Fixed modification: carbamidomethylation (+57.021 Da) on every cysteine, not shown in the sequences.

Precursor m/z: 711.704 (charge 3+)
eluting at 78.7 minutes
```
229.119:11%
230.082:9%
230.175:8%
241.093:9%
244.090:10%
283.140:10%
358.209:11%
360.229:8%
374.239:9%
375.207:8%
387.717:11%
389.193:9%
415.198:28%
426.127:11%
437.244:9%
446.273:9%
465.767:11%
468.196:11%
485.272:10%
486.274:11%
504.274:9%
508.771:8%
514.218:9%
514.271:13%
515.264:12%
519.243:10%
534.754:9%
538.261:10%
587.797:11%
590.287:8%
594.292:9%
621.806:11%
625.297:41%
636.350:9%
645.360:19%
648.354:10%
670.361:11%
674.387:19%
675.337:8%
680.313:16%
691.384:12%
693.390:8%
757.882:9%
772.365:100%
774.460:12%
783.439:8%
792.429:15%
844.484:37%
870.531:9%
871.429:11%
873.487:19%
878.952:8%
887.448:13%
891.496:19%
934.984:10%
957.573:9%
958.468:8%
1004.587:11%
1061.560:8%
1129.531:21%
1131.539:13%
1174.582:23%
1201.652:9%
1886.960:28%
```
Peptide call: FVLPAYTVINGSVFYNSNK 99%
Modified residues: none; Calculated monoisotopic mass: 2132.0942 Da; Share of listed intensity explained: 39%; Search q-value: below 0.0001; Protein match: Iron complex outermembrane recepter protein (SAMN05444388_10522, A0A1M5NIL7); Protein positions: 752-770; Observed mass: 2132.090 Da
Peak annotations: {"625.297": "y5", "772.365": "y6", "871.429": "y7", "958.468": "y8", "1129.531": "y10", "621.806": "y11^2", "887.448": "y16^2", "1886.960": "y17", "360.229": "b3", "691.384": "b6", "792.429": "b7", "891.496": "b8", "1004.587": "b9", "934.984": "y17-H2O^2", "873.487": "b8-H2O", "645.360": "int(PAYTVI)"}

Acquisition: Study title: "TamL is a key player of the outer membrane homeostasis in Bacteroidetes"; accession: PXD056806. The sample derives from Flavobacterium johnsoniae. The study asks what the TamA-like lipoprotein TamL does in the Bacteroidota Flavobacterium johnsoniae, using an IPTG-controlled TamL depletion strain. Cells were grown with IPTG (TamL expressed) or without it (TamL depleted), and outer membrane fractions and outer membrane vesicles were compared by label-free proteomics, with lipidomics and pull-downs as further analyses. The sample: medium: CYE medium. Digestion enzyme: trypsin. MS/MS acquired on timsTOF Pro.